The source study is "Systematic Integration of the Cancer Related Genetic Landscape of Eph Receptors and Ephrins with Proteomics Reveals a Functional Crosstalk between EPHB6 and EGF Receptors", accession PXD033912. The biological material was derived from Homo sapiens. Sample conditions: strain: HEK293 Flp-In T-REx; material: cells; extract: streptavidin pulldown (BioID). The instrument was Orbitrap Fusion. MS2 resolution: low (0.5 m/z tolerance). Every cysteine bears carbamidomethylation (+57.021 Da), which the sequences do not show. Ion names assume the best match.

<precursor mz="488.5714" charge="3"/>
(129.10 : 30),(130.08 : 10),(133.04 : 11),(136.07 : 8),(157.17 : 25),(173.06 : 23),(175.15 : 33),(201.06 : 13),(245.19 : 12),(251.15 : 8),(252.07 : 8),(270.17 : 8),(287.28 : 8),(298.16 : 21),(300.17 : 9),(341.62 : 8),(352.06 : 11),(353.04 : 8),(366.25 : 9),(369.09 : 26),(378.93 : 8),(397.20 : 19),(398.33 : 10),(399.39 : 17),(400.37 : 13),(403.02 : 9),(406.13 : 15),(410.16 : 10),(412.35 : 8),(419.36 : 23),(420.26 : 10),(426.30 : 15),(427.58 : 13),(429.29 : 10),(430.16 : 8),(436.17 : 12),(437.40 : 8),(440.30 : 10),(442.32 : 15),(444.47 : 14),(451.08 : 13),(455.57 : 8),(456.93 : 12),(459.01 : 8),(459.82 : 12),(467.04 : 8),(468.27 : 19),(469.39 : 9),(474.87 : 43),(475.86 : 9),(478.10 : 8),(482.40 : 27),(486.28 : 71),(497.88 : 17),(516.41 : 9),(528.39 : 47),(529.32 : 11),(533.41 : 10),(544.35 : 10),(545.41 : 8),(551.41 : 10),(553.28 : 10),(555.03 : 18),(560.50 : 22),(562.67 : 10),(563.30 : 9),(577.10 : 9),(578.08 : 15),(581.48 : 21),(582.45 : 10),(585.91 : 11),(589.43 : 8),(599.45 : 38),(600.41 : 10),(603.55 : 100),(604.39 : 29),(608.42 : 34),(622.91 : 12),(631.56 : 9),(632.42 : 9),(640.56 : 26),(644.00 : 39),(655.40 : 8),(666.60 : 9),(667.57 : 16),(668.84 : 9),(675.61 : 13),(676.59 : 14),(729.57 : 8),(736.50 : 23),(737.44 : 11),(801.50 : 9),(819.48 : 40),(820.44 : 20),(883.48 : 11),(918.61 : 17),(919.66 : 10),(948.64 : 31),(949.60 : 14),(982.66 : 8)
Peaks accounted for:
175.15,y1+
399.39,y3+
486.28,y4+
599.45,y5+
736.50,y6+
369.09,y6++
883.48,y7+
442.32,y7++
982.66,y8+
560.50,y9++
640.56,y10++
482.40,b4+
533.41,b9++
577.10,b10++
581.48,b5+ or y5-H2O+
600.41,y5+ M+1
737.44,y6+ M+1
Match: LACHVM(ox)HLSSHR
Assignment confidence: 99%
Other contenders: none
Error: +0.1 ppm
From protein: tRNA (34-2'-O)-methyltransferase regulator WDR6 (WDR6, Q9NNW5)
Protein's organism: Homo sapiens
Precursor neutral mass: 1462.692 Da
Order taken from the database: L1-A2